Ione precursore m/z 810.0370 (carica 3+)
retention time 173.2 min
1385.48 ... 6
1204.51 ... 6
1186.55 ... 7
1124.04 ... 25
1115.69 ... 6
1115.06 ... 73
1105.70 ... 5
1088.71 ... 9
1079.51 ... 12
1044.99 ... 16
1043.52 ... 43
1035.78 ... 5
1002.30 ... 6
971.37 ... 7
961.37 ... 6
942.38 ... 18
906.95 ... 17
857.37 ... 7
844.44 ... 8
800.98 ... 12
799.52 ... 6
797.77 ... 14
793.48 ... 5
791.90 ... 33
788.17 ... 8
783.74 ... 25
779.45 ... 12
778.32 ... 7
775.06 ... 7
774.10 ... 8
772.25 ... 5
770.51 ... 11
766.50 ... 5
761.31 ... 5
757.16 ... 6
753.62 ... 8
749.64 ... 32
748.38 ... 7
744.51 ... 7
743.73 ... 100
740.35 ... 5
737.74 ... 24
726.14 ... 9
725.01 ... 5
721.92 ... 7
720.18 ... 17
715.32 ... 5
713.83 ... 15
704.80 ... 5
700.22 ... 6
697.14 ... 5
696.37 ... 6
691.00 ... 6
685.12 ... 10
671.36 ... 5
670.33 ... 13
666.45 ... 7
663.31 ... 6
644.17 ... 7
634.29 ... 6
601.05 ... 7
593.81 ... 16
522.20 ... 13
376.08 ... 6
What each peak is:
666.45,b4
670.33,b10++
713.83,b11++
715.32,y6
748.38,b12-H2O++
761.31,b5-H2O
779.45,b5
783.74,b13-H2O++
844.44,y7
857.37,b14++
906.95,b15++
942.38,b6
1002.30,y9
1043.52,b7
1044.99,b17++
1079.51,b18-H2O++
1088.71,b18++
1115.06,b19-H2O++
1124.04,b19++
1385.48,y13
ID: [TMT6plex]-SEGYLYTPQASSAEVEM[Oxidation]SAY
Confidence in the match: 90%
PTMs: a TMT 6/10/11-plex tag on the N-terminus and oxidation on M17; Formula: C103[13C]4H159N22[15N]O39S; Precursor mass error: -4.1 ppm; Cleavages seen: 12 of 19; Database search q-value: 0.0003; Measured neutral mass: 2427.089 Da; Peptide ends: one end was not made by the enzyme; Order taken from the database: S1-Y4, P8-A10, S12-A13, E16-M17

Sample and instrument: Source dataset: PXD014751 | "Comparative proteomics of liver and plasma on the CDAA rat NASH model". This one is from Rattus norvegicus. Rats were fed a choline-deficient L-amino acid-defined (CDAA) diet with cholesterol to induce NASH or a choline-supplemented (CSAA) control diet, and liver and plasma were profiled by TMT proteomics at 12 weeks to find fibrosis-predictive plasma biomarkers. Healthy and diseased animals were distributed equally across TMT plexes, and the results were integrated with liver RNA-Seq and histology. Sample details: strain: Han Wistar (RjHan:WI); time: 12 weeks on diet; diet: CDAA and CSAA animals mixed in one TMT plex. Proteolysis was carried out with trypsin. MS instrument: Orbitrap Fusion Lumos | fragmentation: CID. Low-resolution MS/MS; allow 0.5 m/z on fragment masses.